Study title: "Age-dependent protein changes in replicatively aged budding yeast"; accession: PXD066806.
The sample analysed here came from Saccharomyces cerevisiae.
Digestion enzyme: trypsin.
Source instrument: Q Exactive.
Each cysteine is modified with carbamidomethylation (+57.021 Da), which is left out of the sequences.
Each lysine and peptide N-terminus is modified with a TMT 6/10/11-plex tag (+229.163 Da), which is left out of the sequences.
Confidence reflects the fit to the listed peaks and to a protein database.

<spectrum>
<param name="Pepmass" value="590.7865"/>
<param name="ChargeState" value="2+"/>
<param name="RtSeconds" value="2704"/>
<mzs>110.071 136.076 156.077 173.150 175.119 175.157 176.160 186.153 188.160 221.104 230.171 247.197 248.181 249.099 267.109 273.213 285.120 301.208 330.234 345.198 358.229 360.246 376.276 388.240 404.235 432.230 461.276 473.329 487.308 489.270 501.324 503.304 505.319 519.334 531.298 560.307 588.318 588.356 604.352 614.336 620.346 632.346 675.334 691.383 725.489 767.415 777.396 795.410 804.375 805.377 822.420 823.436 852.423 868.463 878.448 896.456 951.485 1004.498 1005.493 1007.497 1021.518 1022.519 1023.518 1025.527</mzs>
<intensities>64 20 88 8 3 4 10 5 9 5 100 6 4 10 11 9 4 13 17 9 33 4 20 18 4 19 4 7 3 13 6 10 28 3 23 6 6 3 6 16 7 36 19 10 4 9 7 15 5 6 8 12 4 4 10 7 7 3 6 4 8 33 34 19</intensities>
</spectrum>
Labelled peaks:
230.171,tag ion
156.077,y1
110.071,immonium H
632.346,b4
531.298,b3
136.076,immonium Y
432.230,b2
614.336,b4-H2O
795.410,b5
267.109,y2-H2O
503.304,a3
878.448,b6-H2O
345.198,b1
767.415,a5
896.456,b6
777.396,b5-H2O
604.352,a4
868.463,a6
404.235,a2
1007.497,b7-H2O
285.120,y2
Leading candidate: DSVTYTEH [0.99]
Formula: C48[13C]4H78N11[15N]O19 | Precursor mass error: -2.2 ppm | Explained intensity: 51% | Protein: Histone H4 (HHF1, P02309) | Protein positions: 69-76 | Taxon: Saccharomyces cerevisiae | Observed mass: 1179.558 Da | Order not shown by the fragments: none